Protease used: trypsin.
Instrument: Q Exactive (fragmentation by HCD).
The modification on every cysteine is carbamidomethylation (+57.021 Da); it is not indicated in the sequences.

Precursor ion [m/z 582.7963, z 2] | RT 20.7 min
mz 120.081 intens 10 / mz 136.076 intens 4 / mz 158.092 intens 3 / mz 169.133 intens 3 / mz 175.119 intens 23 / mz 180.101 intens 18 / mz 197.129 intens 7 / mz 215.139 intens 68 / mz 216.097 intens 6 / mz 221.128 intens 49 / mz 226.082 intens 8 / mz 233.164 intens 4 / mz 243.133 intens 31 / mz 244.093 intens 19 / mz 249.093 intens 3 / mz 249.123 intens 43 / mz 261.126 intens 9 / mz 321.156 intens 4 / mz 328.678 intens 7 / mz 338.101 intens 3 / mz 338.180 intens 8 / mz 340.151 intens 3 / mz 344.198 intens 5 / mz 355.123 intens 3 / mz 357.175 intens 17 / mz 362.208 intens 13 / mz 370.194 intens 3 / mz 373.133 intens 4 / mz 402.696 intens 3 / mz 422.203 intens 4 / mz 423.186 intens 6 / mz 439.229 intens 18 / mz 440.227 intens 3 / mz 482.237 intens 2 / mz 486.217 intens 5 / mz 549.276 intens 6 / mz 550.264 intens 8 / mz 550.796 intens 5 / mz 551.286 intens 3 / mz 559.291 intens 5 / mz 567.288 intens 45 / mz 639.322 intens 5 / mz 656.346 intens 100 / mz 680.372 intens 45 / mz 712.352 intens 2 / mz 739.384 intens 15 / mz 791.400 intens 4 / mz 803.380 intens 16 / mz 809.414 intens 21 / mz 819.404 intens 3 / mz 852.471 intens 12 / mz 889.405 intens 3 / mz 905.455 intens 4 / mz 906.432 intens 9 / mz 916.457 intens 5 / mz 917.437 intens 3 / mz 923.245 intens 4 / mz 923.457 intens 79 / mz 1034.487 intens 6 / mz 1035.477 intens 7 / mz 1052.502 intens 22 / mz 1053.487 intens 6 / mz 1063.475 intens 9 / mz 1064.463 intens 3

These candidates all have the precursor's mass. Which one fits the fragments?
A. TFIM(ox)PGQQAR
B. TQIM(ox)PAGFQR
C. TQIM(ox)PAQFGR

A fits best. Matched b and y ions: 8 for A, 2 for B and 2 for C.

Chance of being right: 99%
Labelled peaks: 656.35 y6 | 221.13 a2 | 249.12 b2 | 175.12 y1 | 803.38 y7 | 739.38 y7-CH4SO | 362.21 b3 | 852.47 y8-CH4SO | 120.08 F immonium | 328.68 y6^2 | 916.46 y8 | 559.29 y5 | 639.32 y6-NH3 | 550.80 precursor-CH4SO^2 | 344.20 b3-H2O | 158.09 y1-NH3 | 482.24 PGQQA internal